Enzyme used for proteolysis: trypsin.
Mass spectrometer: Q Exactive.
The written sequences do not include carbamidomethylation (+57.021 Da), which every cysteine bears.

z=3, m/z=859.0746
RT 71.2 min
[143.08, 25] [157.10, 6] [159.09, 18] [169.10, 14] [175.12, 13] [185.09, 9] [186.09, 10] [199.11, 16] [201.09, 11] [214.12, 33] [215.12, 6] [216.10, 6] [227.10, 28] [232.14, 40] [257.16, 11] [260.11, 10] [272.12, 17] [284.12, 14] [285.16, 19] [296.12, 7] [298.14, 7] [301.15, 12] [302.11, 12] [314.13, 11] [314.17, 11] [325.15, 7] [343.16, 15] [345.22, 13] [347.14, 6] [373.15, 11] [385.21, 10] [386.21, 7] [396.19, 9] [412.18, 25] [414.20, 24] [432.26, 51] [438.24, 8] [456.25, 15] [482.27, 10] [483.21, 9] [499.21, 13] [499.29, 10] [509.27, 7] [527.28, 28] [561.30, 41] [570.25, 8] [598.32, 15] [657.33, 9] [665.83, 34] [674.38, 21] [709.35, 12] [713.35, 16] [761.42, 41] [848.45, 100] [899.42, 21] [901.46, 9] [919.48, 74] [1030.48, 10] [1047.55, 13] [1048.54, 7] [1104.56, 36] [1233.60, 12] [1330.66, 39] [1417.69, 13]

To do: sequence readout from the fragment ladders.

The neutral mass of the precursor (m/z 859.0746, 3+) is 2574.202 Da.

From a start of water plus a proton (19.018), the y ions read from the C-terminal end:
y1 175.12: +156.10 = R
y2 232.14: +57.02 = G
y3 345.22: +113.08 = L/I
y4 432.26: +87.04 = S
y5 561.30: +129.04 = E
y6 674.38: +113.08 = L/I
y7 761.42: +87.04 = S
y8 848.45: +87.03 = S
y9 919.48: +71.03 = A
y10 1047.55: +128.07 = Q
y11 1104.56: +57.01 = G
y12 1233.60: +129.04 = E
y13 1330.66: +97.06 = P
y14 1417.69: +87.03 = S
Going from the last y ion to the whole peptide (MH+): 1157.52 = an unresolved gap

Stepping through the b ions from the N-terminus, beginning from a proton (1.007):
b2 143.08: +142.07 = tentatively A + A
b3 214.12: +71.04 = A
b4 285.16: +71.04 = A
b5 414.20: +129.04 = E
b6 527.28: +113.08 = L/I
b7 598.32: +71.04 = A
b8 713.35: +115.03 = D
b9 899.42: +186.07 = W

b 899.42 plus y 1417.69 differs from the neutral mass plus two protons by 259.11 = a gap (could be C(+57.02) + V, or M + Q, in either order)

Putting the steps together: [142.07 Da]AAELADW[259.11 Da]SPEGQASSLESLGR. This is not a full sequence. Leu and Ile weigh the same, so both are written L.

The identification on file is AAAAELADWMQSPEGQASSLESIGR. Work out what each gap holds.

AA weighs 142.074, for the gap of 142.07.
MQ weighs 259.099, for the gap of 259.11.
The whole peptide comes to 2574.202 Da, against 2574.202 measured.

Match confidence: very high, 99%
Annotation:
143.08	b2
157.10	int SP-CO
159.09	Imm-W
175.12	y1
185.09	int SP
186.09	int GQ
199.11	int PE-CO
201.09	int AE
214.12	b3
215.12	y2-NH3
216.10	int QS
227.10	int PE
232.14	y2
257.16	a4
260.11	int MQ
272.12	int AAE
284.12	int PEG
285.16	b4
296.12	int SPE-H2O
302.11	int DW
314.13	int SPE
314.17	int AEL
343.16	int AAAE
345.22	y3
347.14	int MQS
373.15	int ADW
385.21	int AAEL
386.21	a5
396.19	b5-H2O
412.18	int PEGQ
414.20	b5
432.26	y4
499.29	a6
509.27	b6-H2O
527.28	b6
561.30	y5
570.25	int PEGQAS
598.32	b7
657.33	y13-NH3++
665.83	y13++
674.38	y6
709.35	y14++
713.35	b8
761.42	y7
848.45	y8
899.42	b9
919.48	y9
1047.55	y10
1048.54	y10 iso1
1104.56	y11
1233.60	y12
1330.66	y13
1417.69	y14